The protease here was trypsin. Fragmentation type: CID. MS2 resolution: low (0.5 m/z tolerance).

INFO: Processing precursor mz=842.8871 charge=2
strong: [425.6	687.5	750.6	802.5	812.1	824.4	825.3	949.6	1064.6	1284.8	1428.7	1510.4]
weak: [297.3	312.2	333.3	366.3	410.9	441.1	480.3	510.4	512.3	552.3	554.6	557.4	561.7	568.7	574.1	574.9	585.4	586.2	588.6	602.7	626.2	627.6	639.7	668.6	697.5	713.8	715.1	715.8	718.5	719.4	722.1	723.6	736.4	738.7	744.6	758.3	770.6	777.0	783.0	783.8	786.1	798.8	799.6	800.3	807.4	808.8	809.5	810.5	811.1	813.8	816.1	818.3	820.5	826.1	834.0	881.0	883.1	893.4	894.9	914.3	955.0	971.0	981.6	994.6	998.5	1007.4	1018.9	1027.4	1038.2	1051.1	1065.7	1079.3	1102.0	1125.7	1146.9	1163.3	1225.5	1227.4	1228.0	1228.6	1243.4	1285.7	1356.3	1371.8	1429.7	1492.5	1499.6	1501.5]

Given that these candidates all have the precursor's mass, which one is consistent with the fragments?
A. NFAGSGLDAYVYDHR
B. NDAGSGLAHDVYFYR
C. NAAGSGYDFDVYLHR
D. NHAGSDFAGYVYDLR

C: NAAGSGYDFDVYLHR. Compare the matched b and y ions: 5 for A, 2 for B, 19 for C and 5 for D.

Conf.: 0.99
Ions assigned: y2 = 312.2, y3 = 425.6, y4 = 588.6, y5 = 687.5, y6 = 802.5, y7 = 949.6, y8 = 1064.6, y10 = 1284.8, y11 = 1371.8, y12 = 1428.7, y12++ = 715.1, y13 = 1499.6, y13++ = 750.6, y14++ = 786.1, b8 = 736.4, b10 = 998.5, b4-NH3 = 297.3, b6-NH3 = 441.1, b8-H2O = 718.5, b10-NH3 = 981.6, prec-H2O++ = 834.0, y8 isotope = 1065.7, y10 isotope = 1285.7, y12 isotope = 1429.7